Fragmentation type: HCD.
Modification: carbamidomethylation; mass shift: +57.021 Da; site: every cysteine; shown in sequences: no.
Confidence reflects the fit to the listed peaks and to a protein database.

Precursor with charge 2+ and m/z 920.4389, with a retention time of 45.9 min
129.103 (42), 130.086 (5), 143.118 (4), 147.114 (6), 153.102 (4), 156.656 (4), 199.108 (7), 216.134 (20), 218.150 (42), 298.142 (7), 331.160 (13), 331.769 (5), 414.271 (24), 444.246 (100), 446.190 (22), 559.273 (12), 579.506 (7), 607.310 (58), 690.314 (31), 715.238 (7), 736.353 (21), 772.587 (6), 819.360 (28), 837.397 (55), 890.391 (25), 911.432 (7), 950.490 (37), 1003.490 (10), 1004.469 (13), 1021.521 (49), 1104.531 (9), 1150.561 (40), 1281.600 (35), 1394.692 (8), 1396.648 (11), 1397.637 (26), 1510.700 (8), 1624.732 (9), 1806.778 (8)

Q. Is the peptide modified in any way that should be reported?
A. No reportable modification.

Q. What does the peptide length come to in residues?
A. It contains 16 residues.

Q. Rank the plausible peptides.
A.
1) SKDDLMEALTEYPEAK, probability 99%

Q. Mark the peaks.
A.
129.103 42 y1-H2O
130.086 5 y1-NH3
143.118 4 n/a
147.114 6 y1
153.102 4 n/a
156.656 4 n/a
199.108 7 b2-NH3
216.134 20 b2
218.150 42 y2
298.142 7 internal PEA
331.160 13 b3
331.769 5 n/a
414.271 24 n/a
444.246 100 y4
446.190 22 b4
559.273 12 b5
579.506 7 n/a
607.310 58 y5
690.314 31 b6
715.238 7 n/a
736.353 21 y6
772.587 6 n/a
819.360 28 b7
837.397 55 y7
890.391 25 b8
911.432 7 precursor-H2O²⁺
950.490 37 y8
1003.490 10 b9
1004.469 13 n/a
1021.521 49 y9
1104.531 9 b10
1150.561 40 y10
1281.600 35 y11
1394.692 8 y12
1396.648 11 b12
1397.637 26 n/a
1510.700 8 n/a
1624.732 9 y14
1806.778 8 n/a

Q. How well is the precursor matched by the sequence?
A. Using the theoretical m/z of 920.4377, one obtains an error of +1.3 ppm.